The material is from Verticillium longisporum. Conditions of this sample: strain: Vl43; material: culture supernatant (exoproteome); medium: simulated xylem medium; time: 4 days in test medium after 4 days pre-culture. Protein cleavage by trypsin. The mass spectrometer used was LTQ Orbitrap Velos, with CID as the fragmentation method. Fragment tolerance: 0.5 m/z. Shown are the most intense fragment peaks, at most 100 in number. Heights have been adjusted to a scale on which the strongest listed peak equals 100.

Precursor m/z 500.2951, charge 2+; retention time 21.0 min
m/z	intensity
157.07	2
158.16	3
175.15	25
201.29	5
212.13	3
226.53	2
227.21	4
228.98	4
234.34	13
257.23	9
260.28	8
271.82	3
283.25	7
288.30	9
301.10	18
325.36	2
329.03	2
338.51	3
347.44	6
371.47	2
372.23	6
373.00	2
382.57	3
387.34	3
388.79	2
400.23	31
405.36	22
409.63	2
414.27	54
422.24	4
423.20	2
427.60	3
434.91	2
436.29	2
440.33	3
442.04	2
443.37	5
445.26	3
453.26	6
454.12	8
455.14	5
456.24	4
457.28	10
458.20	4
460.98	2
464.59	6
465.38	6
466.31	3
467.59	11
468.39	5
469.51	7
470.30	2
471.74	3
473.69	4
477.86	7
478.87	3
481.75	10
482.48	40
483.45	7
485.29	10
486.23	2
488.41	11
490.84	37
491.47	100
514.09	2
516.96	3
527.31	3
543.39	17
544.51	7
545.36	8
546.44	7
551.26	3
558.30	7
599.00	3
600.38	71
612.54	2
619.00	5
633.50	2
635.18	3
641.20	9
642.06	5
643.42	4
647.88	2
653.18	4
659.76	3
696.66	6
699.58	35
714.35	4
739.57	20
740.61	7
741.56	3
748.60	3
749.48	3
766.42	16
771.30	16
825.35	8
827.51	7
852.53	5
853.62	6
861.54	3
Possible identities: {"ATQVGPVISK": 0.99}
Modifications: none; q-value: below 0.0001; Precursor neutral mass: 998.576 Da; Order not shown by the fragments: A1-T2, P6-I8, S9-K10
Annotation: 234.34 is y2, 543.39 is y5, 600.38 is y6, 699.58 is y7, 827.51 is y8, 414.27 is y8(2+), 301.10 is b3, 400.23 is b4, 457.28 is b5, 766.42 is b8, 405.36 is y8-18(2+), 283.25 is b3-18, 749.48 is b8-17, 372.23 is a4, 491.47 is precursor-18(2+), 458.20 is b5 isotope, 544.51 is y5 isotope